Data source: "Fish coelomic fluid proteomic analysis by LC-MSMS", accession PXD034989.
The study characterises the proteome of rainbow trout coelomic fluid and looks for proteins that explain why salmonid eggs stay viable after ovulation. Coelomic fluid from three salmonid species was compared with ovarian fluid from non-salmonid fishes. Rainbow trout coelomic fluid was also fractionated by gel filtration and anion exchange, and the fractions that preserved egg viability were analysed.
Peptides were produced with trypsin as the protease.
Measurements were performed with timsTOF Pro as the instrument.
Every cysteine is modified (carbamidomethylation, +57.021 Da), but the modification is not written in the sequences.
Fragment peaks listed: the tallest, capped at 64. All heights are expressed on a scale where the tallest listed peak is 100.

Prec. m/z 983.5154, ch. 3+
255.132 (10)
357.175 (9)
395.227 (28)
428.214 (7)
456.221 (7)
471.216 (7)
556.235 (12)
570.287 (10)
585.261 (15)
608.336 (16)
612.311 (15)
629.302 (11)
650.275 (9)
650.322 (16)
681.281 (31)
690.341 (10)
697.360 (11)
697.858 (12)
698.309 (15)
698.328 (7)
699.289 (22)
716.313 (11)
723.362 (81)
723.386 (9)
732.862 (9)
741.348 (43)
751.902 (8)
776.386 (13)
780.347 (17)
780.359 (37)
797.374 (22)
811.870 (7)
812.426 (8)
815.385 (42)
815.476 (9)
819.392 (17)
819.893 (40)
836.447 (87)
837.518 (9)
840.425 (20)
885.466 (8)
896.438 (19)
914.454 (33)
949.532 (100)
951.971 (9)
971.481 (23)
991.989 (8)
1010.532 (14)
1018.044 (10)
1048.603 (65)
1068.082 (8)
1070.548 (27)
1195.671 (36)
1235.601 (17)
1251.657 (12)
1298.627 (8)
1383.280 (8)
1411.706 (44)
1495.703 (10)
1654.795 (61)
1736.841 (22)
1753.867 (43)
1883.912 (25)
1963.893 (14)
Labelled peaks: y3 +FTK = 395.227, y5 +NV = 608.336, y6 +D = 723.362, y7 +I = 836.447, y8 +L = 949.532, y9 +V = 1048.603, y10 +F = 1195.671, y18++ = 1018.044, b3 +QID = 357.175, b4 +A = 428.214, b8 = 716.313, b9 +V = 815.385, b10 +V = 914.454, b11 +G = 971.481, b12 +V = 1070.548, b14 +NN = 1298.627, b15 +L = 1411.706, b17 +NE = 1654.795, b18 +V = 1753.867, b8-H2O = 698.309, b8-NH3 = 699.289, b9-H2O = 797.374, b10-H2O = 896.438, b18-NH3 = 1736.841, b19-NH3 = 1883.912, internal NNLN = 456.221, internal NLNE = 471.216
Proposed peptide: QIDAGSGSVVGVNNLNEVFVLIDNVFTK (99%)
Chemical formula: C131H210N34O43
Theoretical neutral mass: 2947.5291 Da
Precursor mass error: -1.6 ppm
Intensity explained: 63%
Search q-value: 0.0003